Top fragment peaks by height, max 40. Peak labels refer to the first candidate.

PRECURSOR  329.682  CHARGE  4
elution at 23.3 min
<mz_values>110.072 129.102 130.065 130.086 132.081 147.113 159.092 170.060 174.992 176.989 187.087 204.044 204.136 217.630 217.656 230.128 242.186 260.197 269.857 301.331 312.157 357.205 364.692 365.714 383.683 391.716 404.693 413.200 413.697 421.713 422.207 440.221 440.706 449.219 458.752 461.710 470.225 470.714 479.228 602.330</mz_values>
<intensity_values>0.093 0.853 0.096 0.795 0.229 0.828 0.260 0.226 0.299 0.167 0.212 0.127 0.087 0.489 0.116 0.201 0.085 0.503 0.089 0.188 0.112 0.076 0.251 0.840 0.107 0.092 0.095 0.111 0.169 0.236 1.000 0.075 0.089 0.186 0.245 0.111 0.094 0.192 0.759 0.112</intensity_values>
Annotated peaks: y1-H2O at 129.102 | y1-NH3 at 130.086 | y1 at 147.113 | y2-H2O at 242.186 | y2 at 260.197 | b6 2+ at 364.692 | b7-H2O 2+ at 413.200 | b7-NH3 2+ at 413.697 | b7 2+ at 422.207 | b8-H2O 2+ at 470.225 | b8-NH3 2+ at 470.714 | b8 2+ at 479.228
Match: DNSRRVDNVLK
Estimated probability: 99%
Also possible: none
PTMs: none
Molecular formula: C53H94N20O19
Calculated monoisotopic mass: 1314.7004 Da
Backbone bonds with an ion: 5 of 10
Protein match: Ras/Rap GTPase-activating protein SynGAP (Syngap1, F6SEU4)
Protein's organism: Mus musculus

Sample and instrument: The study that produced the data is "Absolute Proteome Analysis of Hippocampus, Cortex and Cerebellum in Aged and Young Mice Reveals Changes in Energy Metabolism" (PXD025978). The sample was taken from Mus musculus. The sample: strain: C57BL/10J; extract: SDS lysate, MED FASP LysC and trypsin digest. Protease: trypsin. Spectra from Q Exactive HF, fragmentation method HCD.